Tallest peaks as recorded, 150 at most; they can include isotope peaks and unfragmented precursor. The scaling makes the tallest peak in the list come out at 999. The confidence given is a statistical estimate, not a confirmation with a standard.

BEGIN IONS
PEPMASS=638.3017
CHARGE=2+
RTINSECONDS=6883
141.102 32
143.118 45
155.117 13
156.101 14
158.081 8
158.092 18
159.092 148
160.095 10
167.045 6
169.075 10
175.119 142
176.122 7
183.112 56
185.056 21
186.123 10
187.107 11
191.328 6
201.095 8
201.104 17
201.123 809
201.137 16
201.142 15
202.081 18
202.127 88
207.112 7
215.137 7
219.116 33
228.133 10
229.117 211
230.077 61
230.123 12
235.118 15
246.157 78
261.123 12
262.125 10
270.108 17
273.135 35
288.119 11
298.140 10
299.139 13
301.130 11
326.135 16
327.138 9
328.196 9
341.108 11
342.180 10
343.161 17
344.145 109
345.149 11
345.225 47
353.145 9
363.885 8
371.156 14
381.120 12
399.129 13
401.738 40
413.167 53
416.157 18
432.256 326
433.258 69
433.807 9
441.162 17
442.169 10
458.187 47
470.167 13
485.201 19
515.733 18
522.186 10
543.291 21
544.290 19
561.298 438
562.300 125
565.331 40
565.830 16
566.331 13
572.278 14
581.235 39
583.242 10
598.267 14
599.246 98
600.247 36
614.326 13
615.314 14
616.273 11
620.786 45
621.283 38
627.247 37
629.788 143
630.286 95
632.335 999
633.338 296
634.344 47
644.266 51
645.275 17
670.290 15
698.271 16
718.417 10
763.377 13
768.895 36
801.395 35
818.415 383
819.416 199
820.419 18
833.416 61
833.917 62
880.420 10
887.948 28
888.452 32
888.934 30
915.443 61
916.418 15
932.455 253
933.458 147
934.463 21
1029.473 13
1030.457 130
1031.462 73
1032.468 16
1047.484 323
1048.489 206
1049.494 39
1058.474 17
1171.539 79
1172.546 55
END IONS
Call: DLDNWAESVAR
Confidence in the match: confident
PTMs: none
Molecular formula: C54H82N16O20
Calculated monoisotopic mass: 1274.5891 Da
Cleavages seen: 9 of 10
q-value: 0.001
Observed mass: 1274.589 Da
Peaks accounted for: 158.092 is y1-NH3, 159.092 is imm. W, 160.095 is imm. W isotope, 175.119 is y1, 176.122 is y1 isotope, 187.107 is SV internal, 201.123 is a2, 202.081 is DN-CO internal, 229.117 is b2, 230.077 is DN internal, 246.157 is y2, 270.108 is AES-H2O internal, 273.135 is NW-CO internal, 288.119 is AES internal, 301.130 is NW internal, 326.135 is b3-H2O, 328.196 is y3-NH3, 343.161 is LDN internal, 344.145 is b3, 345.149 is b3 isotope, 345.225 is y3, 416.157 is DNW internal, 432.256 is y4, 433.258 is y4 isotope, 441.162 is b4-NH3, 442.169 is b4-NH3 isotope, 458.187 is b4, 515.733 is y9-NH3++, 543.291 is y5-H2O, 561.298 is y5, 562.300 is y5 isotope, 572.278 is y10-NH3++, 614.326 is y6-H2O, 615.314 is y6-NH3, 616.273 is a5, 629.788 is precursor-NH3++, 630.286 is precursor-NH3++ isotope, 632.335 is y6, 633.338 is y6 isotope, 634.344 is y6 2nd isotope, 644.266 is b5, 645.275 is b5 isotope, 698.271 is b6-NH3, 801.395 is y7-NH3, 818.415 is y7, 819.416 is y7 isotope, 820.419 is y7 2nd isotope, 932.455 is y8, 933.458 is y8 isotope, 934.463 is y8 2nd isotope, 1029.473 is y9-H2O, 1047.484 is y9, 1048.489 is y9 isotope, 1049.494 is y9 2nd isotope

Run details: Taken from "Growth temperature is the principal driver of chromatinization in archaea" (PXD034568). The study asks what drives the large variation in nucleoid-associated protein (NAP) abundance across archaea, combining phylogenomics with quantitative proteomics. This deposit holds whole-cell extract proteomes of Methanomassiliicoccus luminyensis, used to measure relative NAP investment as a fraction of total protein. Sample details: organism: Methanomassiliicoccus luminyensis; strain: DSM 25720; material: cells; extract: whole cell extract; time: 10 days growth. Proteolysis: trypsin. Instrument and fragmentation method: Q Exactive, HCD.